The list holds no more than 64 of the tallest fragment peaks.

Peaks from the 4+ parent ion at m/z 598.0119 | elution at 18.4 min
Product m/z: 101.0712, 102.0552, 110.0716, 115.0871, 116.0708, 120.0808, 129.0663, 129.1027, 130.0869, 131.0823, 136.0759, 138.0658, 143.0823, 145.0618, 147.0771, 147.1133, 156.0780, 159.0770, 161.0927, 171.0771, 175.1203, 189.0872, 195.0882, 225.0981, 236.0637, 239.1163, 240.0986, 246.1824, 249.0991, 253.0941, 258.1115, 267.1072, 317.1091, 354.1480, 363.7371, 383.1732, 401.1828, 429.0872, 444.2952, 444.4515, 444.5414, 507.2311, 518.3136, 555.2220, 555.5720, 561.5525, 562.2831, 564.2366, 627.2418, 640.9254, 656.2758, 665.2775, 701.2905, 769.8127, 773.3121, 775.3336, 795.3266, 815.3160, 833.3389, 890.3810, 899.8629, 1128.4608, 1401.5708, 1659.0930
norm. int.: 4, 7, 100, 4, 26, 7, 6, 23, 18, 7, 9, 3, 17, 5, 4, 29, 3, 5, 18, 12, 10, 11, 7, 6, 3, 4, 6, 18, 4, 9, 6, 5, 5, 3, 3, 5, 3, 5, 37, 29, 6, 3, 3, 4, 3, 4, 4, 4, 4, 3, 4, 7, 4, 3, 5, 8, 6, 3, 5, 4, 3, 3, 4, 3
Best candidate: STSADHTDERPNYDHTSNDVK (highly likely, 90%)
PTMs: none
Error: -1.2 ppm
Bond coverage: 7 of 20
Protein match: D-lactate dehydrogenase (cytochrome) (JK351_18230, A0A8T5CJK3)
Protein positions: 9-29
Organism: Haloferax volcanii
Stretches of unproven order: S1-T2, S3-D8, E9-N12, Y13-D14, H15-T16, S17-D19
Ion assignments: 102.0552 immonium E; 110.0716 immonium H; 129.1027 y1-H2O; 130.0869 y1-NH3; 131.0823 internal SA-CO; 136.0759 immonium Y; 147.1133 y1; 159.0770 internal SA; 161.0927 a2; 171.0771 b2-H2O; 189.0872 b2; 225.0981 internal DH-CO; 246.1824 y2; 253.0941 internal DH; 258.1115 b3-H2O; 317.1091 internal SND; 562.2831 y5; 656.2758 b12++; 795.3266 b14++; 815.3160 b8

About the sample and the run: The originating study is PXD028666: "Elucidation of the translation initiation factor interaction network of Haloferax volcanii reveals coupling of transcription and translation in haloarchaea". The analysed material came from Haloferax volcanii. Experimental condition: material: cytoplasmic extract, nickel affinity eluate; extract: His6-tag co-affinity isolation, tryptic digest. Protein cleavage by trypsin. Note that the data were acquired on LTQ Orbitrap Velos with HCD fragmentation.